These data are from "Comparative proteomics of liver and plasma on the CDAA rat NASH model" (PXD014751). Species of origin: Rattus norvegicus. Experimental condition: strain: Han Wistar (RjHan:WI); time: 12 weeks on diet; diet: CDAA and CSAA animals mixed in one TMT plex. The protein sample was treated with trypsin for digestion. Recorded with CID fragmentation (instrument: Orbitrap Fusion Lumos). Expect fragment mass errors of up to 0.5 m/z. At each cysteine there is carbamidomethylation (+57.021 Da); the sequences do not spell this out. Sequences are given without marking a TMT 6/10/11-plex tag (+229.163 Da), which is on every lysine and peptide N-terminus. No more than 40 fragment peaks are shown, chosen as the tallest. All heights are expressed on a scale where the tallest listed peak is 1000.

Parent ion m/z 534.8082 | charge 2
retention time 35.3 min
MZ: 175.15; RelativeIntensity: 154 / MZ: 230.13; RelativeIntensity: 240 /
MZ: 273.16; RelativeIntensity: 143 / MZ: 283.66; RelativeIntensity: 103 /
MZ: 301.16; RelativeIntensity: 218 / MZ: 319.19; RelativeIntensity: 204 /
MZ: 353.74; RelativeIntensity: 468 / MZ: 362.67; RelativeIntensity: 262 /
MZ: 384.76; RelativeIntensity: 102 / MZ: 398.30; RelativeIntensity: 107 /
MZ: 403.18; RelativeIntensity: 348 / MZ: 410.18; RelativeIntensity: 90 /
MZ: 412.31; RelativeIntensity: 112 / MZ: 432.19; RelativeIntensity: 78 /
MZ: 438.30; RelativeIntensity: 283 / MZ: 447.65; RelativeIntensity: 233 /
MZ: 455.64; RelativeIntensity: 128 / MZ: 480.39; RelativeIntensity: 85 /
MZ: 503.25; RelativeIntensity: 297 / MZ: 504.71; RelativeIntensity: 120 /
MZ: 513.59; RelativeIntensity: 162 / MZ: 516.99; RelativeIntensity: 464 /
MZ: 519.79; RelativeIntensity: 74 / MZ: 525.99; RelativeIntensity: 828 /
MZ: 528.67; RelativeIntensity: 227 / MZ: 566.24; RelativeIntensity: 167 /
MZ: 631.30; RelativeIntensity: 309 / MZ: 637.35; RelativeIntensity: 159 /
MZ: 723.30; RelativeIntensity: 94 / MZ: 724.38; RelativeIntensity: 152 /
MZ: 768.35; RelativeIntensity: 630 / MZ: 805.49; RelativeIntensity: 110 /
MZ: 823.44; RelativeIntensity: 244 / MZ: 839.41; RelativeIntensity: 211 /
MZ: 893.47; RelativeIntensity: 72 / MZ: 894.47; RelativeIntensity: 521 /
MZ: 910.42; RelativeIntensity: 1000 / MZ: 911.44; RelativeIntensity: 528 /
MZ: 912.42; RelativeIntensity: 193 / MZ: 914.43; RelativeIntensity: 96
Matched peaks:
m/z 525.99: precursor-18^2
m/z 768.35: y7
m/z 894.47: b7
m/z 631.30: y6
m/z 503.25: y5
m/z 438.30: b2
m/z 362.67: b5^2
m/z 823.44: b6
m/z 301.16: b1
m/z 319.19: b4^2
m/z 566.24: b3
m/z 637.35: b4
m/z 175.15: y1
m/z 724.38: b5
m/z 273.16: a1
m/z 412.31: b6^2
m/z 805.49: b6-18
m/z 384.76: y7^2
m/z 410.18: a2
m/z 432.19: y4
Candidate: AHQASVAR 99%
Precursor mass error: -1.9 ppm
Matched intensity: 51%
Cleavages seen: 7 of 7
Source protein: Tripeptidyl-peptidase 1 (Tpp1, Q9EQV6)
Protein positions: 252-259
Species: Rattus norvegicus
Measured neutral mass: 1067.602 Da
Peptide ends: one end was not made by the enzyme
Order taken from the database: none